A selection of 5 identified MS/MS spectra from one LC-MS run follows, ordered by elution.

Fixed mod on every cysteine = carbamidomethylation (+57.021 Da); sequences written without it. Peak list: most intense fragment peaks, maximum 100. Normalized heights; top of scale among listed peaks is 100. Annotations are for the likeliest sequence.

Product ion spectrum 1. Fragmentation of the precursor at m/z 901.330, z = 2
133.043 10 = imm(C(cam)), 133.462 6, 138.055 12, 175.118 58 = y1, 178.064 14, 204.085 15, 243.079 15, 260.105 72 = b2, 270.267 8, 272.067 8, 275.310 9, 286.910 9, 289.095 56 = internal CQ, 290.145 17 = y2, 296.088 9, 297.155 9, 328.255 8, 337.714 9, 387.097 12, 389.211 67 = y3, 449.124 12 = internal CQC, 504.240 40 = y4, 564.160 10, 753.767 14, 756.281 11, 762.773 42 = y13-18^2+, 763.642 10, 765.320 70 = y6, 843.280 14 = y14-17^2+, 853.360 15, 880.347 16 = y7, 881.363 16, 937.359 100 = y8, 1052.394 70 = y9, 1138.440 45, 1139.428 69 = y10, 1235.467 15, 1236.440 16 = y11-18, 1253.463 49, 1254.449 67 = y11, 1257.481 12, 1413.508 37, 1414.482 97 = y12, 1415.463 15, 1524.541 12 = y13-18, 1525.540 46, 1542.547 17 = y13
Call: VCQCDSN(+0.98)GDCTDVDR
Match probability: 0.90
Calculated monoisotopic mass: 1800.6349 Da | Explained intensity: 68% | Source protein: Cadherin-2 (CDH2, P19022)

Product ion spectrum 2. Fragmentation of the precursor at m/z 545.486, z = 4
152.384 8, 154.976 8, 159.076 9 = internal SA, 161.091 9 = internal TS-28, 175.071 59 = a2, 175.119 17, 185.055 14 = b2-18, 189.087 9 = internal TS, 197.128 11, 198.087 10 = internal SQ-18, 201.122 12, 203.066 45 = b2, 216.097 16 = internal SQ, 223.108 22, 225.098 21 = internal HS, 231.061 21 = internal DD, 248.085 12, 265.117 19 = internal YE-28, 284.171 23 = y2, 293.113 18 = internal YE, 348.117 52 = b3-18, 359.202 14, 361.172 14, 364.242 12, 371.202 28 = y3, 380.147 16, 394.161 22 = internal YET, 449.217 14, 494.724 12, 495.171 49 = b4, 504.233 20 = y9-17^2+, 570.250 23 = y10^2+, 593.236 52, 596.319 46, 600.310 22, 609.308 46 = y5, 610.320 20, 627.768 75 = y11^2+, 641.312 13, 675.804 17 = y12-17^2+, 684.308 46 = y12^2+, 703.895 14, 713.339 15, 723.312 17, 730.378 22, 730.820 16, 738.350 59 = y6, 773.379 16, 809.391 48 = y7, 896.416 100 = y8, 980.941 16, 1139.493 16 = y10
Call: DSYETSQLDDQSAETHSHK as its M+1 isotope
Match probability: 0.90
Calculated monoisotopic mass: 2176.9145 Da | Explained intensity: 66% | Source protein: Osteopontin (SPP1, P10451)

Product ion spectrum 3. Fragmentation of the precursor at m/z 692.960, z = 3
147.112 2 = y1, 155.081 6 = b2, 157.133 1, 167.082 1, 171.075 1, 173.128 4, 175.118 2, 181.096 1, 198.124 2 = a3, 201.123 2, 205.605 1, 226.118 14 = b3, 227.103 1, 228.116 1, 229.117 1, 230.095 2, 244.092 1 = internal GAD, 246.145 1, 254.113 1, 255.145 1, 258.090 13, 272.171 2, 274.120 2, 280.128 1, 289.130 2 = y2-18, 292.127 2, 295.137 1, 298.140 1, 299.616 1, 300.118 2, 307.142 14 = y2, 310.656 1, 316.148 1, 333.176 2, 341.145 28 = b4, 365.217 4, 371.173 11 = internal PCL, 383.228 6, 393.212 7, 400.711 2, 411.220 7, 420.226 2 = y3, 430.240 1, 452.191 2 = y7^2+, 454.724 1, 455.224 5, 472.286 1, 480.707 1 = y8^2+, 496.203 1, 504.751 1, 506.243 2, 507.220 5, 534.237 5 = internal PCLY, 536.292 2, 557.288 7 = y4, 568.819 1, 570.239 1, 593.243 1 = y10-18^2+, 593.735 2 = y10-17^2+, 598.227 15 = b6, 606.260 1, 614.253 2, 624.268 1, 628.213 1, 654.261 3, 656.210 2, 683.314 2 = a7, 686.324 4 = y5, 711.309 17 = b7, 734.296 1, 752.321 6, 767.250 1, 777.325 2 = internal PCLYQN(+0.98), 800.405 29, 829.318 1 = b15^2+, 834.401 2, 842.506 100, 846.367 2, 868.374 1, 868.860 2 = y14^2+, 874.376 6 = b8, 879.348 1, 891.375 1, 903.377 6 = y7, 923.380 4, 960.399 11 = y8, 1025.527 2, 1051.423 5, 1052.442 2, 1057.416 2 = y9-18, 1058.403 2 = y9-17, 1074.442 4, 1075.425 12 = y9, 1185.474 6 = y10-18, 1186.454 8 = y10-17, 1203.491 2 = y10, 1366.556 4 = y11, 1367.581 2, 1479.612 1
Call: PGADPCLYQN(+0.98)GGCEHICK
Match probability: 0.95
Calculated monoisotopic mass: 2075.8499 Da | Explained intensity: 42% | Source protein: Pro-epidermal growth factor (EGF, P01133)

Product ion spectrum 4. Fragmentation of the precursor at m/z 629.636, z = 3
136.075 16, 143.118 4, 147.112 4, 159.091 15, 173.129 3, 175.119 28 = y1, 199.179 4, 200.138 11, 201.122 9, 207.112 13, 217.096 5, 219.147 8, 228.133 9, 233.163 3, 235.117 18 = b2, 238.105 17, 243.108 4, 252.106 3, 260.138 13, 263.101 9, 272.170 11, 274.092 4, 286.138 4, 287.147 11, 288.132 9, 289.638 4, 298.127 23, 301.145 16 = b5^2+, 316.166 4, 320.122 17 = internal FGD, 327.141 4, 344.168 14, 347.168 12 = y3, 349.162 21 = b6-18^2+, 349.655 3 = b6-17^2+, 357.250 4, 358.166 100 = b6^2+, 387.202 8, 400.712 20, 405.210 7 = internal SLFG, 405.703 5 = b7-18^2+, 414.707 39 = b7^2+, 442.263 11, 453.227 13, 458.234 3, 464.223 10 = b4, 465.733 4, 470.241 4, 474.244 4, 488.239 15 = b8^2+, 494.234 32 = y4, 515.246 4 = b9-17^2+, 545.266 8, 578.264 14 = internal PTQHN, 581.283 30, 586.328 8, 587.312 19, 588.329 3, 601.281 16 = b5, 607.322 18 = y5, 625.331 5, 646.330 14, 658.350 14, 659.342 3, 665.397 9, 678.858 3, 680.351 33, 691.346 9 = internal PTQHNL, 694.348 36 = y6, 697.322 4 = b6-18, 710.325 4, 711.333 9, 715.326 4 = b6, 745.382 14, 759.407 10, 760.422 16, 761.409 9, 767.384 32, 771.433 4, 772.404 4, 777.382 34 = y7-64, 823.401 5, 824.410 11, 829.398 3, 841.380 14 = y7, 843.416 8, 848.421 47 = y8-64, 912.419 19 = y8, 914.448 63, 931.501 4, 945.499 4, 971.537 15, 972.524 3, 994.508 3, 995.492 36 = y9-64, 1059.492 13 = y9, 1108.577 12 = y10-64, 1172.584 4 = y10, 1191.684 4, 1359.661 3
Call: HPTQHNLFAM(+15.99)SLFGDR
Match probability: 0.99
Calculated monoisotopic mass: 1885.8894 Da | Explained intensity: 47% | Source protein: Pro-epidermal growth factor (EGF, P01133)

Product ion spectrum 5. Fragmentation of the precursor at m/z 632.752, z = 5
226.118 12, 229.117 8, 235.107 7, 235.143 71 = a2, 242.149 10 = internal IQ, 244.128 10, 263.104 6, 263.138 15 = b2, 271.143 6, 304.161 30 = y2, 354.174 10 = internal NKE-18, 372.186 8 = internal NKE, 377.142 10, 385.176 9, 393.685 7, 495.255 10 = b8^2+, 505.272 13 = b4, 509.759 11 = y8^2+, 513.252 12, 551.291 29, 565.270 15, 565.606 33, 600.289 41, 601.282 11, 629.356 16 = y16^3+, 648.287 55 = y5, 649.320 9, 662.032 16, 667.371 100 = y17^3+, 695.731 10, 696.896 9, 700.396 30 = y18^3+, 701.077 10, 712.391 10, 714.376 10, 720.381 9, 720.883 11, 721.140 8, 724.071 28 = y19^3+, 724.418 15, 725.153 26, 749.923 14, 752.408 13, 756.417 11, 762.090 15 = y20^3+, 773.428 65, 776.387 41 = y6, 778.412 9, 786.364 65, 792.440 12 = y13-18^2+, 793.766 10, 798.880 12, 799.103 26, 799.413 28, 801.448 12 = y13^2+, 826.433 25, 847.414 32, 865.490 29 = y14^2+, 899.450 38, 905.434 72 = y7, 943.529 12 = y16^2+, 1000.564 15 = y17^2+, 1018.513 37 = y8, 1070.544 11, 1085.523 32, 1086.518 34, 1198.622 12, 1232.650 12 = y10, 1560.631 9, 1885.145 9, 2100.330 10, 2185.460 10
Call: YVNKEIQNAVNGVKQIKTLIEKTNEER as its M+1 isotope
Match probability: 0.90
Calculated monoisotopic mass: 3157.7095 Da | Explained intensity: 44% | Source protein: Clusterin (CLU, P10909)

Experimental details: The sample analysed here came from Homo sapiens. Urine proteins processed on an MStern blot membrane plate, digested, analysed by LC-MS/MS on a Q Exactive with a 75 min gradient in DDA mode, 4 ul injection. Conditions of this sample: material: urine; method: MStern blot, Q Exactive, 75 min gradient, DDA. Protease used: trypsin. The fragments were produced by HCD.